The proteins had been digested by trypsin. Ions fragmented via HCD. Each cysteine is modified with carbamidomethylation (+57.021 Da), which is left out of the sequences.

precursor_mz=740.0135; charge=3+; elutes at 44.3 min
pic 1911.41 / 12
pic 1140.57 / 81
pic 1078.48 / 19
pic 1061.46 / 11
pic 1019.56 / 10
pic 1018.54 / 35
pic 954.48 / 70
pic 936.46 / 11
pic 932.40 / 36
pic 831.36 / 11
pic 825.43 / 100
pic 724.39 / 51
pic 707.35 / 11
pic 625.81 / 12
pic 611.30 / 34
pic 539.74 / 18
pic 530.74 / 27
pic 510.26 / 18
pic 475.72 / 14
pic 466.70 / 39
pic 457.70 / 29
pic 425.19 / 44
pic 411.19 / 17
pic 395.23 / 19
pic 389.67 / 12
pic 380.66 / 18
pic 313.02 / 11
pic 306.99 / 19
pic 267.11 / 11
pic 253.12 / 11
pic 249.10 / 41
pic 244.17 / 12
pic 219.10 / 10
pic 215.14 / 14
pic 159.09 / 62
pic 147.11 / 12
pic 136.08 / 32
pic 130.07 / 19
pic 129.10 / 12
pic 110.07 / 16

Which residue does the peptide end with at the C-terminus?
Lysine, written K.

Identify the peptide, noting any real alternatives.
EHIHM[+15.9949]NATQWETLTDFTK
How sure: 99%

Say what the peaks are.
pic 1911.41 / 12 unassigned
pic 1140.57 / 81 y9
pic 1078.48 / 19 b9
pic 1061.46 / 11 b9-NH3
pic 1019.56 / 10 unassigned
pic 1018.54 / 35 unassigned
pic 954.48 / 70 y8
pic 936.46 / 11 y8-H2O
pic 932.40 / 36 b8-H2O
pic 831.36 / 11 b7-H2O
pic 825.43 / 100 y7
pic 724.39 / 51 y6
pic 707.35 / 11 unassigned
pic 625.81 / 12 y10-H2O++
pic 611.30 / 34 y5
pic 539.74 / 18 b9++
pic 530.74 / 27 b9-H2O++
pic 510.26 / 18 y4
pic 475.72 / 14 b8++
pic 466.70 / 39 b8-H2O++
pic 457.70 / 29 unassigned
pic 425.19 / 44 b7++
pic 411.19 / 17 unassigned
pic 395.23 / 19 y3
pic 389.67 / 12 b6++
pic 380.66 / 18 b6-H2O++
pic 313.02 / 11 unassigned
pic 306.99 / 19 unassigned
pic 267.11 / 11 b2
pic 253.12 / 11 unassigned
pic 249.10 / 41 b2-H2O
pic 244.17 / 12 unassigned
pic 219.10 / 10 unassigned
pic 215.14 / 14 internal TL
pic 159.09 / 62 immonium W
pic 147.11 / 12 y1
pic 136.08 / 32 unassigned
pic 130.07 / 19 unassigned
pic 129.10 / 12 y1-H2O
pic 110.07 / 16 immonium H